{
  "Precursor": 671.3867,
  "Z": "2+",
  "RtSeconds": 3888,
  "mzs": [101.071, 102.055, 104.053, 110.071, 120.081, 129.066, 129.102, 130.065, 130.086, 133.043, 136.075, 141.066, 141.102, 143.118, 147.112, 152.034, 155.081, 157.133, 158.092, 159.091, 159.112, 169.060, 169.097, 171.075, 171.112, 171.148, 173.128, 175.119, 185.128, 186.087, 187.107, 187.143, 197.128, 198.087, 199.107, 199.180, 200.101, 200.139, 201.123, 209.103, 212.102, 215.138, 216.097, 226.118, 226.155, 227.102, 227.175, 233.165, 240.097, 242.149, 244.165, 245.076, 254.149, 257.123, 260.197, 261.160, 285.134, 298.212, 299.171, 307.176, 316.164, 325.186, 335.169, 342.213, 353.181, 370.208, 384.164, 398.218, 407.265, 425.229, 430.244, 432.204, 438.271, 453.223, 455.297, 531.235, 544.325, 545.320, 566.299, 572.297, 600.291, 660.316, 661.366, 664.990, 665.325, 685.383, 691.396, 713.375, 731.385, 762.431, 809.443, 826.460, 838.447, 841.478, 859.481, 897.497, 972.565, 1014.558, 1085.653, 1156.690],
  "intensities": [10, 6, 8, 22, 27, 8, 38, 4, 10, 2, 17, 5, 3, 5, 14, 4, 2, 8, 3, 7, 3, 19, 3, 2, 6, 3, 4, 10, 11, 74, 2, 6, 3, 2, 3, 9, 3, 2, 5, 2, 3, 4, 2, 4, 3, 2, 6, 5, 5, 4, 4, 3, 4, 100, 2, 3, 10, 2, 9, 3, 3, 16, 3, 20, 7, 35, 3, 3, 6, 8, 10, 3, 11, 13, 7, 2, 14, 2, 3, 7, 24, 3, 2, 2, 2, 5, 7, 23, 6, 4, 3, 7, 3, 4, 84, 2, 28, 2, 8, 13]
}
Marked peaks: 147.112 y1 +K, 260.197 y2 +L, 407.265 y3 +F, 544.325 y4 +H, 691.396 y5 +F, 762.431 y6 +A, 859.481 y7 +P, 430.244 y7^2, 972.565 y8 +I, 1085.653 y9 +I, 1156.690 y10 +A, 186.087 b2 +GQ, 257.123 b3 +A, 370.208 b4 +I, 129.102 y1-H2O, 130.086 y1-NH3, 169.060 b2-NH3, 240.097 b3-NH3, 353.181 b4-NH3, 158.092 a2, 342.213 a4, 141.102 internal PA-CO, 157.133 internal AI-CO, 169.097 internal PA, 185.128 internal AI, 199.180 internal II-CO, 200.101 internal QA, 227.175 internal II, 233.165 internal FL-CO, 261.160 internal FL, 285.134 internal FH, 298.212 internal AII, 316.164 internal PAF, 398.218 internal HFL, 432.204 internal FHF, 453.223 internal PAFH, 600.291 internal PAFHF, 713.375 internal PAFHFL, 101.071 Q immonium, 110.071 H immonium, 120.081 F immonium
Call: GQAIIPAFHFLK (very high, 99%)
Mods: none
Formula: C66H100N16O14
Theoretical neutral mass: 1340.7605 Da
Share of listed intensity explained: 72%
Bond coverage: 10 of 11
From protein: Androglobin (ADGB, Q8N7X0)

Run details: Sample organism: Homo sapiens. The sample: material: ejaculated spermatozoa. Proteolysis: trypsin. Acquired with HCD fragmentation.